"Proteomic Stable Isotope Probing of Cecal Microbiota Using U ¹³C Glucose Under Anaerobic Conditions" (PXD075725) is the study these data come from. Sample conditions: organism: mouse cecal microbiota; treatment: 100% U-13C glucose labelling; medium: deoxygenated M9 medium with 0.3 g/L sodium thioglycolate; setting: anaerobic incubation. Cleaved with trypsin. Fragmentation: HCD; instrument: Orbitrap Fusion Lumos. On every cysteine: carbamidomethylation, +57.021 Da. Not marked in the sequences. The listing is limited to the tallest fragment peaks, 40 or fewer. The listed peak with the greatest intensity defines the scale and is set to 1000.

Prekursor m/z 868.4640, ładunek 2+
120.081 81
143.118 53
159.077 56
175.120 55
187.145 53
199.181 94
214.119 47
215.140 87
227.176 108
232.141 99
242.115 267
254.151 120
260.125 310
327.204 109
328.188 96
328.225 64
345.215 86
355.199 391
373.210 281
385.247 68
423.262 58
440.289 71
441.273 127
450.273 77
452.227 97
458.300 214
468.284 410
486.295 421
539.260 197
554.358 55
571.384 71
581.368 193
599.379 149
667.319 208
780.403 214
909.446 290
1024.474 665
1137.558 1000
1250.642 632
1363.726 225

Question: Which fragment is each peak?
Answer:
mz,ion
159.077,b2
175.120,y1
187.145,int TL-CO
199.181,int LL-CO
215.140,int TL
227.176,int LL
232.141,y2
242.115,b3-H2O
260.125,b3
328.225,int TLL
345.215,a4
355.199,b4-H2O
373.210,b4
385.247,int GTLL
452.227,y4
458.300,a5
468.284,b5-H2O
486.295,b5
539.260,y5
571.384,a6
581.368,b6-H2O
599.379,b6
667.319,y6
780.403,y7
909.446,y8
1024.474,y9
1137.558,y10
1250.642,y11
1363.726,y12

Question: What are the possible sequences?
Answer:
  TGTLLILDEIQSGYGR, 99%

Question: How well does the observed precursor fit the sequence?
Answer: Taking 868.4649 as the calculated m/z, the error equals -1.0 ppm.

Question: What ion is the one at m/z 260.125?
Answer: For m/z 260.125, the assignment is b3: the first 3 residues (TGT), charge 1+.

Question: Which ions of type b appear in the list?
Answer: b2, b3, b4, b5 and b6.